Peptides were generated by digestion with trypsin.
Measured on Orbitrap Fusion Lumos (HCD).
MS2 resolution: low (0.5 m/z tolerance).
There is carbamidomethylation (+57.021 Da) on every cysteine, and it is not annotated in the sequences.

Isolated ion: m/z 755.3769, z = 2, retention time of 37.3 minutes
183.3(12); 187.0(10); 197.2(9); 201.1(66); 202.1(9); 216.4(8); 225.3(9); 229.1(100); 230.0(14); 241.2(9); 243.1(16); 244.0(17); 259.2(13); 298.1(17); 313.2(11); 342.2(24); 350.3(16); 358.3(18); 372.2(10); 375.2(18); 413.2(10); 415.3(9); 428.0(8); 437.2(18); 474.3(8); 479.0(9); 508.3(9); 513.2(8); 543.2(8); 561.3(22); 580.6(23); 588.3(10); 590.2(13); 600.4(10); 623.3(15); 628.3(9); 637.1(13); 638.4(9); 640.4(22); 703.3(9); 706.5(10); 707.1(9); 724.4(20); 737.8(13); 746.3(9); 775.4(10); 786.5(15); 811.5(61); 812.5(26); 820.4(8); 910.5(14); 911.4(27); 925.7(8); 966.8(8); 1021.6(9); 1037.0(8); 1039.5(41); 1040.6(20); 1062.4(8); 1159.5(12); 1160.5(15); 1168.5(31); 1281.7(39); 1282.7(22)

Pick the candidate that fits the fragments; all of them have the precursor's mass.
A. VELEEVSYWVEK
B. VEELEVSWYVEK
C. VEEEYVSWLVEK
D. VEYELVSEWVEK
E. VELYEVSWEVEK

It is A, VELEEVSYWVEK.

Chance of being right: 0.99
Peak assignments: a(2) = 201.1, b(2) = 229.1, b(3) = 342.2, y(3) = 375.2, y(4)-H2O = 543.2, y(4) = 561.3, b(5) = 600.4, y(5) = 724.4, prec-H2O++ = 746.3, b(7) = 786.5, y(6) = 811.5, y(6) iso1 = 812.5, y(7) = 910.5, y(8) = 1039.5, y(8) iso1 = 1040.6, y(9) = 1168.5, y(10) = 1281.7, y(10) iso1 = 1282.7